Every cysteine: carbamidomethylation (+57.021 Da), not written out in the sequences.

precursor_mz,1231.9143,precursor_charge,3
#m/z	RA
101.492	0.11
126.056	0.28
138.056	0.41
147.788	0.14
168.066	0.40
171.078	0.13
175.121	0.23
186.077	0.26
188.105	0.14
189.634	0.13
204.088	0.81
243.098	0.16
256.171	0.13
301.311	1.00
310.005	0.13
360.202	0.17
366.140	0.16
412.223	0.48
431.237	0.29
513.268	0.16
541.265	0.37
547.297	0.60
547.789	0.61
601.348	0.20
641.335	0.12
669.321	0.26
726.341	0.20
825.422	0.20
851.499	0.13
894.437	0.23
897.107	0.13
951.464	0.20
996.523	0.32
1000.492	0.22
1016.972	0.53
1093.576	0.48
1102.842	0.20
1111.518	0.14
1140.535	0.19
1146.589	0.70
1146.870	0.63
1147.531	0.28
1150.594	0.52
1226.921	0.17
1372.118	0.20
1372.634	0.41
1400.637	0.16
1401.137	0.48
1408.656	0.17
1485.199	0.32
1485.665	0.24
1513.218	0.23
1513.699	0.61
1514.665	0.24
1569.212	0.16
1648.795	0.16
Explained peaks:
  175.121 y1
  360.202 y3
  412.223 int(P[Oxidation]GLQ)
  431.237 y4
  513.268 a6
  541.265 b6
  547.297 y11²⁺
  601.348 y6
  669.321 b7
  726.341 b8
  894.437 b10
  951.464 b11
  996.523 y10
  1016.972 y22²⁺
  1093.576 y11
  1150.594 y12
  1372.118 y29²⁺
  1400.637 y30²⁺
  1401.137 y30²⁺+i
  1513.218 y33²⁺
  1648.795 y18
Proposed sequence: AGEP[Oxidation]GLQGPAGPP[Oxidation]GEKGEPGDDGPSGAEGPP[Oxidation]GPQGLAGQR (30%); AGEP[Oxidation]GLQGPAGPP[Oxidation]GEKGEPGDDGPSGAEGPPGP[Oxidation]QGLAGQR (5%); something unlisted (65%)
Positional isomers that this scan does not fully resolve.
Observed mass: 3692.721 Da

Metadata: organism=Homo sapiens. Recorded for this sample: material: explant culture medium; clinical group: normal (Collins grade 0-1); treatment: mechanical injury + TNF-alpha/IL-6/sIL-6R; dose: 60% strain impact; 25 ng/mL TNF-alpha + 50 ng/mL IL-6 + 250 ng/mL sIL-6R; time: pooled medium days 3-21; medium: low-glucose phenol red-free DMEM. enzyme=trypsin. Instrument: Q Exactive HF-X, HCD.